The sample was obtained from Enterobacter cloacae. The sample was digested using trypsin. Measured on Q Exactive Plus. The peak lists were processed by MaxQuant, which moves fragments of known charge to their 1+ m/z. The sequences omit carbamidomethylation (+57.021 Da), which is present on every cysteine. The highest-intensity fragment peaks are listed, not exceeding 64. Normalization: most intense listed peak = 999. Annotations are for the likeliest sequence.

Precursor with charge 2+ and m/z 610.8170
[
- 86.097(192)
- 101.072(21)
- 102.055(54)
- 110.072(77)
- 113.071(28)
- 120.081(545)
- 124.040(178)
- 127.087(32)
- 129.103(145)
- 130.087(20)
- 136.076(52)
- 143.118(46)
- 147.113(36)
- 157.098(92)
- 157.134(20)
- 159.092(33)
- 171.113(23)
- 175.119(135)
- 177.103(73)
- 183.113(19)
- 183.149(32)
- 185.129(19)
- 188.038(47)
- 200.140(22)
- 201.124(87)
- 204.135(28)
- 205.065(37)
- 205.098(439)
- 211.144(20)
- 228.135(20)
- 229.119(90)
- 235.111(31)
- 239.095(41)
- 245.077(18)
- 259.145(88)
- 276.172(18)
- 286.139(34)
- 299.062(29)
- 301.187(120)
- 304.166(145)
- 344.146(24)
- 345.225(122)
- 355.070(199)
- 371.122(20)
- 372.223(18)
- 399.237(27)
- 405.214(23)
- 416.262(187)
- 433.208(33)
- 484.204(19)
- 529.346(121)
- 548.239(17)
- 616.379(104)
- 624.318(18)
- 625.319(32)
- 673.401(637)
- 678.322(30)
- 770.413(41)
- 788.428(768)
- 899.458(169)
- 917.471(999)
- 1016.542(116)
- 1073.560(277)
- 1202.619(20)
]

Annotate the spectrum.
y(9) at 917.471; y(8) at 788.428; y(7) at 673.401; immonium F at 120.081; b(2) at 205.098; y(11) at 1073.560; immonium L/I at 86.097; y(4) at 416.262; y(9)-H2O at 899.458; GV-CO internal at 129.103; b(3) at 304.166; y(1) at 175.119; y(3) at 345.225; y(5) at 529.346; y(10) at 1016.542; y(6) at 616.379; GV internal at 157.098; VE internal at 229.119; SI internal at 201.124; a(2) at 177.103; immonium E at 102.055; GL-CO internal at 143.118; y(8)-H2O at 770.413; GVE internal at 286.139; b(4) at 433.208; y(4)-NH3 at 399.237; VED internal at 344.146; GL internal at 171.113; a(4) at 405.214; IA-CO internal at 157.134; SI-H2O internal at 183.113; IA internal at 185.129; a(3) at 276.172; ED internal at 245.077; b(5) at 548.239

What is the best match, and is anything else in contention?
FGVEDGSIAGLR (near certain)

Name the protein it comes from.
Trigger factor (tig, A0A7H8UK18), residues 256 to 267.

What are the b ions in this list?
b2, b3, b4 and b5.

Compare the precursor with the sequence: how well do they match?
With a calculated m/z of 610.8171, the error comes to -0.2 ppm.

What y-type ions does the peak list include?
y1, y3, y4, y5, y6, y7, y8, y9, y10 and y11.